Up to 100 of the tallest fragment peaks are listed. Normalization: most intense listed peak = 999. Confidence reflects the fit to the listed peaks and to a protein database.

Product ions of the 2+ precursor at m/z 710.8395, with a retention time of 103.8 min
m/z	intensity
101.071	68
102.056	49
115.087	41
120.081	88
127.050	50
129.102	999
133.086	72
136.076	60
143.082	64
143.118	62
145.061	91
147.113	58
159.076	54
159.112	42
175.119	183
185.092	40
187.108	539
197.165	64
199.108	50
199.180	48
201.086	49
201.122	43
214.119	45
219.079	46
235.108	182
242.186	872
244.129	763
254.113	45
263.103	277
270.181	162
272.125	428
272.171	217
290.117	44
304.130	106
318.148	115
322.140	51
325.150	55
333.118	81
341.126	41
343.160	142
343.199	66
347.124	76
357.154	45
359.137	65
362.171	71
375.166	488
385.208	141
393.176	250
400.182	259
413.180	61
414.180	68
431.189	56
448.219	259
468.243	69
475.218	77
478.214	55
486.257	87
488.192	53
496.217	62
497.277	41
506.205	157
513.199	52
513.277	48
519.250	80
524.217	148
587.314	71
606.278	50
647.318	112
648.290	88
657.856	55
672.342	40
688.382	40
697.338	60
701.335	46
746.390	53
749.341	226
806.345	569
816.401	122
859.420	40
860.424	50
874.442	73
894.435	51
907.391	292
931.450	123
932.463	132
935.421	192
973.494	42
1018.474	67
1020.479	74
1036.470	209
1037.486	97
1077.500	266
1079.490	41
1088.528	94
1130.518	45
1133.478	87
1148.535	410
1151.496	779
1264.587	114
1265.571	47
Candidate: [Carbamidomethyl]-VIDTWTETNER
Probability: 70%
Could also be: none found
Neutral mass: 1419.664 Da
Annotation: 102.056 (immonium E), 129.102 (a1), 175.119 (y1), 242.186 (a2), 270.181 (b2), 385.208 (b3), 468.243 (b4-H2O), 486.257 (b4), 519.250 (y4), 648.290 (y5), 672.342 (b5), 749.341 (y6), 935.421 (y7), 1036.470 (y8), 1133.478 (y9-H2O), 1151.496 (y9), 1264.587 (y10)

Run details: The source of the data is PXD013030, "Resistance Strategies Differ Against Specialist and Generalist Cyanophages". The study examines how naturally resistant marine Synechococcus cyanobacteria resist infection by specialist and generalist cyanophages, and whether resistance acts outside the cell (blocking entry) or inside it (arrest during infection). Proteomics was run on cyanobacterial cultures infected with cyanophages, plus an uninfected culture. Sample details: organism: Synechococcus; treatment: cyanophage infection. The protease here was trypsin. Recorded with HCD fragmentation (instrument: Q Exactive).